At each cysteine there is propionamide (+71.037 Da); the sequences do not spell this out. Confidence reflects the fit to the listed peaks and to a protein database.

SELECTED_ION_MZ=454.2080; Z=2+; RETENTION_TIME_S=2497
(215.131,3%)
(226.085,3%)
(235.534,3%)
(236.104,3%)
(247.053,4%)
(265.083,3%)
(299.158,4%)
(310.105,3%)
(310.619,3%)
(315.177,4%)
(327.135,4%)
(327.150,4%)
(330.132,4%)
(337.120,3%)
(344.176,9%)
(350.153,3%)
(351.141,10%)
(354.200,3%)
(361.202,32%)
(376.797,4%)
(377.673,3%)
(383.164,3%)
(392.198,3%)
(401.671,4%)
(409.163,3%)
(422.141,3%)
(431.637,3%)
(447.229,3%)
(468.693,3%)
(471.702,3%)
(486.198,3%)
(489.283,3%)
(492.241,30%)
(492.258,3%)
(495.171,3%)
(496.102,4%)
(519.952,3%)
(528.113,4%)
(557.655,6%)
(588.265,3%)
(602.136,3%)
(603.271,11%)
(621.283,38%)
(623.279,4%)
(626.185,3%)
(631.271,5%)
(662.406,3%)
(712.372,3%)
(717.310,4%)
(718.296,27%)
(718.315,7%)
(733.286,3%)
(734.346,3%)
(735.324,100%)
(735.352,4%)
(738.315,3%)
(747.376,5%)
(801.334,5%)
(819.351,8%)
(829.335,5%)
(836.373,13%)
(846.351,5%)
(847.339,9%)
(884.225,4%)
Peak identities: 361.202 [y2], 492.241 [y3], 621.283 [y4], 735.324 [y5], 836.373 [y6], 344.176 [y2-NH3], 603.271 [y4-H2O], 717.310 [y5-H2O], 718.296 [y5-NH3], 819.351 [y6-NH3]
Proposed peptides:
- ATNEMWR, probability 99%
Mods: none
Calculated mass: 906.4018 Da
Backbone bonds with an ion: 5 of 6
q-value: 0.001
Protein match: Single-stranded DNA-binding protein, mitochondrial (SSBP1, Q04837)
Residues: 60-66
Taxon: Homo sapiens
Specificity: one end was not made by the enzyme
Stretches of unproven order: W6-R7

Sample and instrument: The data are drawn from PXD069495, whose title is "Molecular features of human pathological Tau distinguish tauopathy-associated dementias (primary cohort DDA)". Organism of origin: Homo sapiens. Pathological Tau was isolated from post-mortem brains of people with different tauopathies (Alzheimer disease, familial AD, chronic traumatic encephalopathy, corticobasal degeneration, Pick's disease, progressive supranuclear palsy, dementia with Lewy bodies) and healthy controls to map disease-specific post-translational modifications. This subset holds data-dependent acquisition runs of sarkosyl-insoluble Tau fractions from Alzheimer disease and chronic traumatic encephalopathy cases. The peptides result from digestion with trypsin. The instrument used was timsTOF Pro.